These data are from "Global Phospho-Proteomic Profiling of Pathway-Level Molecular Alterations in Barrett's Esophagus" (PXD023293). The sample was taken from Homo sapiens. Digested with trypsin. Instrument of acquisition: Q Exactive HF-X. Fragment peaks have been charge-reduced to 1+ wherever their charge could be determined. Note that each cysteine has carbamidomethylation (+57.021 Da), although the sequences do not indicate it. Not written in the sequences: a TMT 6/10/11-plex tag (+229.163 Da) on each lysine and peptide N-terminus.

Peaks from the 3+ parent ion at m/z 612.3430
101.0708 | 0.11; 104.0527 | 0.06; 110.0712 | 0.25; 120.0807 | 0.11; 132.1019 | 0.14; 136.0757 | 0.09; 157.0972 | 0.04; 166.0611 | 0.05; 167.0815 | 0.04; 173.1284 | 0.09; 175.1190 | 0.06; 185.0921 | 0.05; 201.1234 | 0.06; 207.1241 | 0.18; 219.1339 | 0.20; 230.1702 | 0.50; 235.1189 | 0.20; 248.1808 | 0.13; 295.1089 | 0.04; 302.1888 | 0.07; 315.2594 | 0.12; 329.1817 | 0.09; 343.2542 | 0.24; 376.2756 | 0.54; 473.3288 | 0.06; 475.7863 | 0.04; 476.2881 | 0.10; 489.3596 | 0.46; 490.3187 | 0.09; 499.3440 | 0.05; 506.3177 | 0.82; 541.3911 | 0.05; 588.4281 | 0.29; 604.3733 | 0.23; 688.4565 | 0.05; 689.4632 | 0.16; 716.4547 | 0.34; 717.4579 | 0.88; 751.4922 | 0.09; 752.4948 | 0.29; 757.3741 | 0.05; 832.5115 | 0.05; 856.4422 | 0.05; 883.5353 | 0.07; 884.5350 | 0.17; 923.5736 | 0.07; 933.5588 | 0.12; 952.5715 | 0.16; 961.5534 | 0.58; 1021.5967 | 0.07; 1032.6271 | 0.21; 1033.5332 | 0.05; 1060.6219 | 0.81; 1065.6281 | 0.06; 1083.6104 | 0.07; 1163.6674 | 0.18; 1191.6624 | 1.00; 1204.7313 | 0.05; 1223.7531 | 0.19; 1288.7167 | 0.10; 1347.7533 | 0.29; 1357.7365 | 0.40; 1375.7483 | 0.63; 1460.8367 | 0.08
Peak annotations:
mz,ion
132.1019,y1
219.1339,y2
832.5115,b3
961.5534,b4
1060.6219,b5
1191.6624,b6
1288.7167,b7
1375.7483,b8
201.1234,y2-H2O
329.1817,y3-H2O
1357.7365,b8-H2O
933.5588,a4
1032.6271,a5
1163.6674,a6
1347.7533,a8
101.0708,immonium Q
104.0527,immonium M
230.1702,whole tag
Possible identities:
1) MNKEVMPSIQSL: confident, 99%
Mods: only the fixed ones; Elemental formula: C74[13C]8H141N17[15N]2O23S2; Precursor error: -1.4 ppm; Cleavages seen: 8 of 11; Protein: Gastrokine-1 (GKN1, Q9NS71); Position in protein: 86-97; Protein's organism: Homo sapiens; Precursor neutral mass: 1834.007 Da; Termini: one end was not made by the enzyme; Order taken from the database: M1-K3, I9-Q10